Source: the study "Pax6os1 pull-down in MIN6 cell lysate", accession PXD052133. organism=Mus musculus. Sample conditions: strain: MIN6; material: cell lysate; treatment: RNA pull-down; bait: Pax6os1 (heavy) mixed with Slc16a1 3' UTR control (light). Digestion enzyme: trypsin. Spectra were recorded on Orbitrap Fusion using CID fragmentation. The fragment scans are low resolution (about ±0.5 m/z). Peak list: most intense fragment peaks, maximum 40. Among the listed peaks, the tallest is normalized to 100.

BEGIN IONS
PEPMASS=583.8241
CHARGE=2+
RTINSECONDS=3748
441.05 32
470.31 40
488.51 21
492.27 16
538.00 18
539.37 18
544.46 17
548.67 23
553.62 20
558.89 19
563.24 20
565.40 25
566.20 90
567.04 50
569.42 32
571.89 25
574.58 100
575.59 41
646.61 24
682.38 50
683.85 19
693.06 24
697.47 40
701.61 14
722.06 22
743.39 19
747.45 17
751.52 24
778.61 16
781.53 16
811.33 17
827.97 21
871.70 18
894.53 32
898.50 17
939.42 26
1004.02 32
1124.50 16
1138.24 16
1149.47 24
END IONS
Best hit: AEGQVLVLDGR(+10) 98%
Chemical formula: C43[13C]6H85N11[15N]4O17
Monoisotopic mass: 1165.6331 Da
Intensity explained: 27%
Bonds covered: 5 of 10
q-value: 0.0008
Taxon: Mus musculus
Neutral mass: 1165.634 Da
Residues the ladder does not order: E2-Q4, L8-R11
Assigned peaks: 470.31 is y4 | 569.42 is y5 | 682.38 is y6 | 781.53 is y7 | 548.67 is y10++ | 697.47 is b7 | 574.58 is p-H2O++